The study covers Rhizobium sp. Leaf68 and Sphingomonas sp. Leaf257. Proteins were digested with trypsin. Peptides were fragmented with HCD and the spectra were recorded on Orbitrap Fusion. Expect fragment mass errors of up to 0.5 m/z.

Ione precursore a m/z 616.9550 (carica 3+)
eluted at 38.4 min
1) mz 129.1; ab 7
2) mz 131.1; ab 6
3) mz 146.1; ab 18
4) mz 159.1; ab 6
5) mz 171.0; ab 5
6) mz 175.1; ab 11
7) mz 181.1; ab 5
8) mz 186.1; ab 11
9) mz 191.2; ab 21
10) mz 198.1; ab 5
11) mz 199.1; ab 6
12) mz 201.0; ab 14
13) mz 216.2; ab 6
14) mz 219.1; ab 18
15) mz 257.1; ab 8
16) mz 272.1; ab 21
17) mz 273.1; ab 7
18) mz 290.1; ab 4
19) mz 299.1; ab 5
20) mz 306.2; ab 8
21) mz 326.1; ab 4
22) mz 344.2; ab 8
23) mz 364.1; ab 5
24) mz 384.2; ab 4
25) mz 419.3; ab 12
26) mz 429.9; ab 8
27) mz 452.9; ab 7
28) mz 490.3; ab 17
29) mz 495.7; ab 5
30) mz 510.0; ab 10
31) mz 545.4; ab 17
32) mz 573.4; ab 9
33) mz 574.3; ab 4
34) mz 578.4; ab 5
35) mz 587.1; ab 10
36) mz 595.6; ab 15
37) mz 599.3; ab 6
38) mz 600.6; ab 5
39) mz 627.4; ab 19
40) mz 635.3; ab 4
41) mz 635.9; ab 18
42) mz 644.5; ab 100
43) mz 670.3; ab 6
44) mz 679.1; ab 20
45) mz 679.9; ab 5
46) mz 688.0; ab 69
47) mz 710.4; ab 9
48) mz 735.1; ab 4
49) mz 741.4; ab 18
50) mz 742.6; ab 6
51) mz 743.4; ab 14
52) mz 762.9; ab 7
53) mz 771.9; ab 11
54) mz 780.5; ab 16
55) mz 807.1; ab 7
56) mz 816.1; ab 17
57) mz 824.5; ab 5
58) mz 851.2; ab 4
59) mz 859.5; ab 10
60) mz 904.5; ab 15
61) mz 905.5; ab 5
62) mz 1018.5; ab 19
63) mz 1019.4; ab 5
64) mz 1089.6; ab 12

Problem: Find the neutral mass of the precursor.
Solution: The m/z less the proton mass (1.00728), all multiplied by 3, is 1847.843 Da.

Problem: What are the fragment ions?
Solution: 175.1 [y1], 306.2 [y2], 419.3 [y3], 490.3 [y4], 627.4 [y5], 741.4 [y6], 904.5 [y7], 1018.5 [y8], 510.0 [y8^2+], 1089.6 [y9], 545.4 [y9^2+], 595.6 [y10^2+], 644.5 [y11^2+], 688.0 [y12^2+], 780.5 [y14^2+], 816.1 [y15^2+], 859.5 [y16^2+], 573.4 [y16^3+], 219.1 [b2], 290.1 [b3], 635.3 [y11-18^2+], 201.0 [b2-18], 272.1 [b3-18], 191.2 [a2], 905.5 [y7 iso1], 1019.4 [y8 iso1]

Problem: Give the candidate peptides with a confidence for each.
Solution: MSAGQSPTANYNHALMR, firm

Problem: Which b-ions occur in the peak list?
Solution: b2 and b3.

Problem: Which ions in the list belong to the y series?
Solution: y1, y2, y3, y4, y5, y6, y7, y8, y9, y10, y11, y12, y14, y15 and y16.

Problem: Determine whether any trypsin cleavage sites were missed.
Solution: Missed sites: 0.

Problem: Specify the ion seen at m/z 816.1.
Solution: The signal at m/z 816.1 is annotated y15^2+: the last 15 residues (AGQSPTANYNHALMR), charge 2+.